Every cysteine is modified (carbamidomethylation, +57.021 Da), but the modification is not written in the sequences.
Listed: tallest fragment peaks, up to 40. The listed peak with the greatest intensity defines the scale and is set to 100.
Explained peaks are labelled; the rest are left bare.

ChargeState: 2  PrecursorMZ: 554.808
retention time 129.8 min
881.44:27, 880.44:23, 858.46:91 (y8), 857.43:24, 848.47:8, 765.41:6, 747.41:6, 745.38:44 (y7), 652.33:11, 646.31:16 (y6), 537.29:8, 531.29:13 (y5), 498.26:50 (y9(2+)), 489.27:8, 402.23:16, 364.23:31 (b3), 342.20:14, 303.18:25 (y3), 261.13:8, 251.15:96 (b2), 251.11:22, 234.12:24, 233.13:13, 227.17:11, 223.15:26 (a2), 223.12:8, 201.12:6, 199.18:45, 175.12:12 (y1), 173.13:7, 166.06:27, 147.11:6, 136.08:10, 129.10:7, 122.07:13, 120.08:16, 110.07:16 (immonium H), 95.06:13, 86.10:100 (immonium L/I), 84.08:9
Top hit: LHLVDLDGAR (prob. 99%)
Modified residues: none; Molecular formula: C48H81N15O15; Explained intensity: 57%; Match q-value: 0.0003; Order not shown by the fragments: L6-D7, G8-A9
Probably mixed in: IIDIYSPSAK, 2+, precursor 553.81. Ions: y1 147.11, b2 227.17, b3 342.20, y4 402.23, y5 489.27, y6 652.33, y7 765.41, y8 880.44

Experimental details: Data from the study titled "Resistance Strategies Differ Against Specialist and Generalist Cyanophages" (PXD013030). The sample: organism: Synechococcus; treatment: cyanophage infection. Protease: trypsin. Instrument: Q Exactive (fragmentation by HCD).